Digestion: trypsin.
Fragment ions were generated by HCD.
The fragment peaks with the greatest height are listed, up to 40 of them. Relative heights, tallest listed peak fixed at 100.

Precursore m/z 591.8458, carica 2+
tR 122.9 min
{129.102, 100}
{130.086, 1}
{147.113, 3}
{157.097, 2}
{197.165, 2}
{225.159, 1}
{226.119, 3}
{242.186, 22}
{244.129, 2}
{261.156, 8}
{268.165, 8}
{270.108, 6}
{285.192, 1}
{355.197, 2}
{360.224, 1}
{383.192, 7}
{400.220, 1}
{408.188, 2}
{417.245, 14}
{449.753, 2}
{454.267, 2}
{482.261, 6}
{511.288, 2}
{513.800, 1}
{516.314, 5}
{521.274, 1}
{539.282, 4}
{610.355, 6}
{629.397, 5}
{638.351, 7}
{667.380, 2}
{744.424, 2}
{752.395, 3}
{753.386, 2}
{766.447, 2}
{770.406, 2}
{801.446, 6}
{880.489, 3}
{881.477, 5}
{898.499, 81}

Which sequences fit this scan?
1. (+43.01)-LKPGDLVGVNK (confidence 99%)

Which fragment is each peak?
* 129.102 = a1
* 130.086 = y1-NH3
* 147.113 = y1
* 157.097 = b1
* 244.129 = y2-NH3
* 261.156 = y2
* 268.165 = b2-NH3
* 270.108 = int PGD
* 285.192 = b2
* 360.224 = y3
* 383.192 = int PGDL
* 400.220 = y4-NH3
* 417.245 = y4
* 449.753 = y9++
* 482.261 = int PGDLV
* 513.800 = y10++
* 516.314 = y5
* 539.282 = int PGDLVG
* 629.397 = y6
* 667.380 = b6
* 744.424 = y7
* 766.447 = b7
* 801.446 = y8
* 880.489 = y9-H2O
* 881.477 = y9-NH3
* 898.499 = y9

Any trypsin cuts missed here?
Zero.

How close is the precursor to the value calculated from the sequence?
Theoretical m/z = 591.8457, thus error = +0.2 ppm.